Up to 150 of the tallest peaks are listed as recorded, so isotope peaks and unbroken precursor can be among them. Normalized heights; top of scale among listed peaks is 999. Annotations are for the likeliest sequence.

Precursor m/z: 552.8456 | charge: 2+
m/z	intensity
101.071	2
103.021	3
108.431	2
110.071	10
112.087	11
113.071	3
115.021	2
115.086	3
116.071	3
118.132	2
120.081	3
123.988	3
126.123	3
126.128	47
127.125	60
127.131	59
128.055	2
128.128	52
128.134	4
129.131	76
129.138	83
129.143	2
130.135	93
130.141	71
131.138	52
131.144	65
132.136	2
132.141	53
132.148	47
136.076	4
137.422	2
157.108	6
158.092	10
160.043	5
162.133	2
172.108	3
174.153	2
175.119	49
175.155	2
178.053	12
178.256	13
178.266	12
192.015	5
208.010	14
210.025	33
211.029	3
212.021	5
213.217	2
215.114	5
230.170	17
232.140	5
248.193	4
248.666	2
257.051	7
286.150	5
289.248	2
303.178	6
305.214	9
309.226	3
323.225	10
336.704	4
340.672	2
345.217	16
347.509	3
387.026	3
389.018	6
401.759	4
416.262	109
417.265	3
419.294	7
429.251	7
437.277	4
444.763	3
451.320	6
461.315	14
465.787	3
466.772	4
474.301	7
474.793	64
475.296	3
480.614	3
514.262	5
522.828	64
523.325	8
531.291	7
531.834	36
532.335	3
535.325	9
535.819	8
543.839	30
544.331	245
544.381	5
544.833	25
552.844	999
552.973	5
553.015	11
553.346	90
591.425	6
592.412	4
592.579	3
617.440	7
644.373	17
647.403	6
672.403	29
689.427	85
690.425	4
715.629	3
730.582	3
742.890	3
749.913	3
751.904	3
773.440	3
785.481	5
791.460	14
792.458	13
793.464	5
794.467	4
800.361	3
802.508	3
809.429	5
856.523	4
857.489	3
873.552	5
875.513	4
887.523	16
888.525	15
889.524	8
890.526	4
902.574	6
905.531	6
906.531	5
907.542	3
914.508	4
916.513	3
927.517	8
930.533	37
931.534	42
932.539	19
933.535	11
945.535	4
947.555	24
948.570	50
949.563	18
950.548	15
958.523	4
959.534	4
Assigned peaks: y1+ 175.119, y2+ 232.140, y3+ 303.178, y4+ 416.262, y5+ 531.291, y6+ 644.373, b1+ 461.315, b3+ 689.427, b4+ 802.508, b4++ 401.759, b5+ 873.552, b5++ 437.277, b6++ 465.787, y1-H2O+ 157.108, y1-NH3+ 158.092, y2-NH3+ 215.114, y3-NH3+ 286.150, y5-NH3+ 514.262, b3-NH3+ 672.403, b4-NH3+ 785.481, b5-NH3+ 856.523, precursor-H2O++ 543.839, precursor-NH3++ 544.331, precursor++ 552.844, immonium R-NH3 112.087, whole tag 305.214, reporter 126.123, reporter 126.128, reporter 127.125, reporter 127.131, reporter 128.128, reporter 128.134, reporter 129.131, reporter 129.138, reporter 129.143, reporter 130.135, reporter 130.141, reporter 131.138, reporter 131.144, reporter 132.136, reporter 132.141, reporter 132.148, y4+ isotope 417.265, precursor-NH3++ isotope 544.833, precursor++ isotope 553.346, b3+ isotope 690.425
Peptide candidates:
1. [TMTpro]-RLDLAGR 0.50
2. [TMTpro]-RIDIAGR 0.30
3. [TMTpro]-RLDIAGR 0.15
Precursor neutral mass: 1103.677 Da

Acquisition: The sample was taken from Mus musculus. Recorded for this sample: material: heart. Digestion of the proteins employed trypsin. MS2 spectra: HCD, acquired on Orbitrap Fusion Lumos.